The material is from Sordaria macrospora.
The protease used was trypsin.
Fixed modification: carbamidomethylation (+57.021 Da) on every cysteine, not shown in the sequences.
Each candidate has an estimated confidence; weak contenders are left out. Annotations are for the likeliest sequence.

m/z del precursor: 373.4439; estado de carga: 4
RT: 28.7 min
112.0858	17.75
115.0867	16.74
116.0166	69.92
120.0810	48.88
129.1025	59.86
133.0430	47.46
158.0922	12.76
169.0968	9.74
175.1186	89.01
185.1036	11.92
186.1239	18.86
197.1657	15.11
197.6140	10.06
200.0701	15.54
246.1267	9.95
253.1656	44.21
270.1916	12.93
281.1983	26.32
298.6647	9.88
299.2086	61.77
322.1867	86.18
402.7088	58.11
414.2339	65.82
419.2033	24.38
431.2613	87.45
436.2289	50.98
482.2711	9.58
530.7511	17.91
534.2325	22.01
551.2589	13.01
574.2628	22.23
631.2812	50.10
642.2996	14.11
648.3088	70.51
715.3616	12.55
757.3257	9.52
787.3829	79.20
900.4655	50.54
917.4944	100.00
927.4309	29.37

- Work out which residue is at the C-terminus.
  It is arginine (R).

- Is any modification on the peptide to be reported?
  The answer is no.

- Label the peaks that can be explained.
  y1 +R = 175.1186, y2 +F = 322.1867, y3 +N = 436.2289, y4 +D = 551.2589, y5 +P = 648.3088, y6^2 +R = 402.7088, y7 +L = 917.4944, b2 +KG = 186.1239, b3 +L = 299.2086, b4 +D = 414.2339, b5 +C = 574.2628, y1-NH3 = 158.0922, y3-NH3 = 419.2033, y4-NH3 = 534.2325, y5-NH3 = 631.2812, y6-NH3 = 787.3829, y7-NH3 = 900.4655, y8-NH3^2 = 530.7511, b2-NH3 = 169.0968, b3-H2O = 281.1983, internal LR = 270.1916, internal LRPD = 482.2711, R-NH3 immonium = 112.0858, F immonium = 120.0810, C(cam) immonium = 133.0430

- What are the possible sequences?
  KGLDCLRPDNFR
Certainty: 99%

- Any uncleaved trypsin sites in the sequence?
  1, on the C-terminal side of K1.

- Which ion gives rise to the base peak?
  The signal at m/z 917.4944 corresponds to y7, namely the last 7 residues (LRPDNFR), charge 1+.

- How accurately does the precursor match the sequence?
  Error in ppm: +0.3 (calculated m/z 373.4438).

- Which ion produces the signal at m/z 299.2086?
  m/z 299.2086 corresponds to b3, i.e. the first 3 residues (KGL), charge 1+.